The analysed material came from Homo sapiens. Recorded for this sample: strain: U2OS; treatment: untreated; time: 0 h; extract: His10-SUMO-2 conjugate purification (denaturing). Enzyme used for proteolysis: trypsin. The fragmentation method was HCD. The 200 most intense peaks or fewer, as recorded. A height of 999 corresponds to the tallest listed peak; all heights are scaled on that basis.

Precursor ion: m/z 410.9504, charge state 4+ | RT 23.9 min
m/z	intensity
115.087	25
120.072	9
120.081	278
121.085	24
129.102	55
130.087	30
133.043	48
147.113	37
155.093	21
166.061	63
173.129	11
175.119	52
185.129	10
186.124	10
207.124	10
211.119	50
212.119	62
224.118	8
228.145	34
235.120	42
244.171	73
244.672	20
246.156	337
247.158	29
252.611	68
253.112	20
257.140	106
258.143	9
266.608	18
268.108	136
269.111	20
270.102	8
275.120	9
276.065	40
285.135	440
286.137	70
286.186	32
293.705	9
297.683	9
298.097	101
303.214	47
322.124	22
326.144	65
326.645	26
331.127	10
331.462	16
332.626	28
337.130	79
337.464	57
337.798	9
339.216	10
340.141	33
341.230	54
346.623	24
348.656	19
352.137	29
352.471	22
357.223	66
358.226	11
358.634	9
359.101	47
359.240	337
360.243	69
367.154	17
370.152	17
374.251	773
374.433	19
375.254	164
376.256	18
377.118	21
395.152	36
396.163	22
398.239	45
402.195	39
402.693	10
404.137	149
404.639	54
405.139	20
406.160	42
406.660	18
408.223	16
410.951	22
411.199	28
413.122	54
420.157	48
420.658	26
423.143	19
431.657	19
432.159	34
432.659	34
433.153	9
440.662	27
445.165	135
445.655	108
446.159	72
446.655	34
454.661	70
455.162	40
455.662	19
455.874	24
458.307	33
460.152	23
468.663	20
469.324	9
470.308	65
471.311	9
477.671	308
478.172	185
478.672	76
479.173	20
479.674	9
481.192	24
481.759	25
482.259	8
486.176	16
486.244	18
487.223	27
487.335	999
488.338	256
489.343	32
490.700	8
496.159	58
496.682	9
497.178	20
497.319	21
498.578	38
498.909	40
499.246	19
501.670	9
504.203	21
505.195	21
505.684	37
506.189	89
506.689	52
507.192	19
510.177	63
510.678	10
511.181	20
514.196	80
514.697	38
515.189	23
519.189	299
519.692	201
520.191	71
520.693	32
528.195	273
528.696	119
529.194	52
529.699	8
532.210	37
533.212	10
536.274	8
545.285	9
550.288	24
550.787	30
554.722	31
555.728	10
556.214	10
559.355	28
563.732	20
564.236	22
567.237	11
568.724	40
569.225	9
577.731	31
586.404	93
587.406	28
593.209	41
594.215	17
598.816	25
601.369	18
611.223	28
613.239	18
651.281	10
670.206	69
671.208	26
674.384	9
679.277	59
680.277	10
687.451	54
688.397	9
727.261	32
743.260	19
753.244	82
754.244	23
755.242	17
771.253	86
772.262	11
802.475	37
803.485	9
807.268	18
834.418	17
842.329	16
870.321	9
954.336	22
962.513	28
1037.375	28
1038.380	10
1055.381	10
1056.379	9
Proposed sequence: FHC[Carbamidomethyl]PHC[Carbamidomethyl]DTVIARK
Conf.: almost certain, 99%
Modified residues: carbamidomethylation on C3 and carbamidomethylation on C6
Calculated mass: 1639.7712 Da
Matched intensity: 62%
Cleavages seen: 12 of 12
Measured neutral mass: 1639.772 Da
Peak annotations: {"487.335": "y(4)", "374.251": "y(3)", "285.135": "b(2)", "477.671": "b(7)²⁺", "519.189": "b(8)-H2O²⁺", "120.081": "immonium F", "528.195": "b(8)²⁺", "488.338": "y(4) M+1", "519.692": "b(8)-H2O²⁺ M+1", "478.172": "b(7)²⁺ M+1", "375.254": "y(3) M+1", "445.165": "b(3)", "528.696": "b(8)²⁺ M+1", "257.140": "a(2)", "298.097": "int HC[Carbamidomethyl]", "586.404": "y(5)", "478.672": "b(7)²⁺ M+2", "244.171": "y(4)²⁺", "520.191": "b(8)-H2O²⁺ M+2", "286.137": "b(2) M+1", "357.223": "y(3)-NH3", "470.308": "y(4)-NH3", "510.177": "int PHC[Carbamidomethyl]D", "679.277": "b(5)", "129.102": "y(1)-H2O", "341.230": "int IAR", "687.451": "y(6)", "413.122": "int HC[Carbamidomethyl]D", "529.194": "b(8)²⁺ M+2", "420.157": "b(6)²⁺", "133.043": "immonium C(cam)", "303.214": "y(2)", "235.120": "int PH", "498.909": "y(12)³⁺ M+1", "276.065": "int C[Carbamidomethyl]D", "568.724": "b(9)-H2O²⁺", "498.578": "y(12)³⁺", "802.475": "y(7)", "147.113": "y(1)", "532.210": "int HC[Carbamidomethyl]PH", "395.152": "int HC[Carbamidomethyl]P", "228.145": "int AR", "340.141": "b(5)²⁺", "286.186": "y(2)-NH3", "489.343": "y(4) M+2", "520.693": "b(8)-H2O²⁺ M+3", "577.731": "b(9)²⁺", "550.787": "y(9)²⁺ M+1", "130.087": "y(1)-NH3", "587.406": "y(5) M+1", "1037.375": "b(8)-H2O", "411.199": "precursor⁴⁺ M+1", "611.223": "int PHC[Carbamidomethyl]DT", "962.513": "y(8)", "420.658": "b(6)²⁺ M+1", "598.816": "y(10)²⁺", "481.759": "y(8)²⁺", "550.288": "y(9)²⁺", "121.085": "immonium F M+1", "410.951": "precursor⁴⁺", "954.336": "b(7)", "479.173": "b(7)²⁺ M+3", "511.181": "int PHC[Carbamidomethyl]D M+1", "468.663": "b(7)-H2O²⁺", "244.672": "y(4)²⁺ M+1", "499.246": "y(12)³⁺ M+2", "376.256": "y(3) M+2", "358.226": "y(3)-NH3 M+1", "1055.381": "b(8)", "651.281": "a(5)", "185.129": "int IA", "680.277": "b(5) M+1", "207.124": "int PH-CO", "533.212": "int HC[Carbamidomethyl]PH M+1", "1038.380": "b(8)-H2O M+1", "258.143": "a(2) M+1", "569.225": "b(9)-H2O²⁺ M+1", "803.485": "y(7) M+1", "471.311": "y(4)-NH3 M+1", "293.705": "y(5)²⁺", "469.324": "y(4)-H2O", "1056.379": "b(8) M+1", "270.102": "int HC[Carbamidomethyl]-CO", "482.259": "y(8)²⁺ M+1", "529.699": "b(8)²⁺ M+3"}